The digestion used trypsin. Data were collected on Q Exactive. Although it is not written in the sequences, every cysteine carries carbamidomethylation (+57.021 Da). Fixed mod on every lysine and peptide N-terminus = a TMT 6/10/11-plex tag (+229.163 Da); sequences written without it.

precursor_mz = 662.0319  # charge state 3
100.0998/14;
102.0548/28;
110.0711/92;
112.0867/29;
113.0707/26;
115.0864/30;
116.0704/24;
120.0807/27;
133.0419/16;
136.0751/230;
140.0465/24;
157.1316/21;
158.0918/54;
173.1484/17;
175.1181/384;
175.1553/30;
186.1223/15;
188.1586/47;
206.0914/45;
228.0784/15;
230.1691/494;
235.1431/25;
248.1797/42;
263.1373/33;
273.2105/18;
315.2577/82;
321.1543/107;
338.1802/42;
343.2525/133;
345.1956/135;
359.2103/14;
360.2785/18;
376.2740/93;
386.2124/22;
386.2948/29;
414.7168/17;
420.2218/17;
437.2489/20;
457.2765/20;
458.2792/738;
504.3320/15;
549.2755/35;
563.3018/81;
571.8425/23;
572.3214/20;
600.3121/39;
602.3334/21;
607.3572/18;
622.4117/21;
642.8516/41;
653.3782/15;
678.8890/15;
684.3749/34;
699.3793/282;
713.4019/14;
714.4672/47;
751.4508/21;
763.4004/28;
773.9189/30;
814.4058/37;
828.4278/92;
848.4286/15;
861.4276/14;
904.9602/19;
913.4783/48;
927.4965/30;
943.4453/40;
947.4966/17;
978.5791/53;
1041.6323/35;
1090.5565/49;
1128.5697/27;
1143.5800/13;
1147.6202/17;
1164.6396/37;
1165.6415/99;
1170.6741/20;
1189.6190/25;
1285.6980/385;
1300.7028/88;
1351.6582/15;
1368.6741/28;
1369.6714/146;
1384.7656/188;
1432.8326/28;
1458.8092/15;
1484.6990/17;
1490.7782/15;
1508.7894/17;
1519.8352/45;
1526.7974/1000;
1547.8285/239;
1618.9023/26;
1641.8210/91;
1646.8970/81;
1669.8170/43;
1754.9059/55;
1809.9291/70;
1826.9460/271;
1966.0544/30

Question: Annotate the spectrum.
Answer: 175.1181 y1; 338.1802 y2; 437.2489 y3; 600.3121 y4; 699.3793 y5; 814.4058 y6; 943.4453 y7; 1300.7028 y8; 1526.7974 y10; 1641.8210 y11; 343.2525 b1; 458.2792 b2; 684.3749 b4; 1041.6323 b5; 1170.6741 b6; 1285.6980 b7; 1384.7656 b8; 1547.8285 b9; 1646.8970 b10; 158.0918 y1-NH3; 321.1543 y2-NH3; 420.2218 y3-NH3; 1508.7894 y10-H2O; 315.2577 a1; 1519.8352 a9; 1618.9023 a10; 235.1431 VY-CO internal; 263.1373 VY internal; 602.3334 KED internal; 713.4019 PEKE internal; 828.4278 PEKED internal; 927.4965 PEKEDV internal; 102.0548 Imm-E; 112.0867 Imm-R-NH3; 136.0751 Imm-Y; 230.1691 intact tag

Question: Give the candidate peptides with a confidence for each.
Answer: IDPEKEDVYVYR (prob. 99%)